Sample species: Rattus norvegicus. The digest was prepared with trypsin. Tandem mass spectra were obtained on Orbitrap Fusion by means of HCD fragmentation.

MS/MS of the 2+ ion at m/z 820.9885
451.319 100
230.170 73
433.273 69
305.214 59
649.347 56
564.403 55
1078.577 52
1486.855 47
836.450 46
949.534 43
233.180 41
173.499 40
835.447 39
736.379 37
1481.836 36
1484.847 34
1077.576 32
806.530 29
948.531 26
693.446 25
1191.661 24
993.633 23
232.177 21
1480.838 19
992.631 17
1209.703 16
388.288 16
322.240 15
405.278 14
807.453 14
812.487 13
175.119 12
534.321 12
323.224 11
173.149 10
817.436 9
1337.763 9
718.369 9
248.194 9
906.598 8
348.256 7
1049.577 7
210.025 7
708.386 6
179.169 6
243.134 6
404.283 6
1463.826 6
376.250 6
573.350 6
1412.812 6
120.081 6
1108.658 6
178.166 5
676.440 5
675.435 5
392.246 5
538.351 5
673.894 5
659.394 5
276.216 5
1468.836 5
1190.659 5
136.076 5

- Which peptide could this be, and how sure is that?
  (+304.21)-QTDSVLELK(+304.21)
Match confidence: very high, 99%
Close rivals: -

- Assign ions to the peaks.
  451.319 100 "y1"
230.170 73 "?"
433.273 69 "b1"
305.214 59 "intact tag"
649.347 56 "b3"
564.403 55 "y2"
1078.577 52 "?"
1486.855 47 "?"
836.450 46 "?"
949.534 43 "?"
233.180 41 "?"
173.499 40 "?"
835.447 39 "b5"
736.379 37 "b4"
1481.836 36 "?"
1484.847 34 "?"
1077.576 32 "b7"
806.530 29 "y4"
948.531 26 "b6"
693.446 25 "y3"
1191.661 24 "?"
993.633 23 "?"
232.177 21 "?"
1480.838 19 "?"
992.631 17 "y6"
1209.703 16 "?"
388.288 16 "?"
322.240 15 "?"
405.278 14 "a1"
807.453 14 "a5"
812.487 13 "?"
175.119 12 "?"
534.321 12 "b2"
323.224 11 "?"
173.149 10 "?"
817.436 9 "b5-H2O"
1337.763 9 "?"
718.369 9 "b4-H2O"
248.194 9 "?"
906.598 8 "?"
348.256 7 "?"
1049.577 7 "a7"
210.025 7 "?"
708.386 6 "a4"
179.169 6 "?"
243.134 6 "int. LE"
404.283 6 "?"
1463.826 6 "?"
376.250 6 "?"
573.350 6 "?"
1412.812 6 "?"
120.081 6 "?"
1108.658 6 "?"
178.166 5 "?"
676.440 5 "?"
675.435 5 "y3-H2O"
392.246 5 "?"
538.351 5 "?"
673.894 5 "?"
659.394 5 "?"
276.216 5 "?"
1468.836 5 "?"
1190.659 5 "b8"
136.076 5 "?"

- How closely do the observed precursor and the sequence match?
  The error is -1.1 ppm, given a calculated m/z of 820.9894.

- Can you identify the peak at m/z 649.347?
  m/z 649.347 represents b3, namely the first 3 residues (QTD), charge 1+.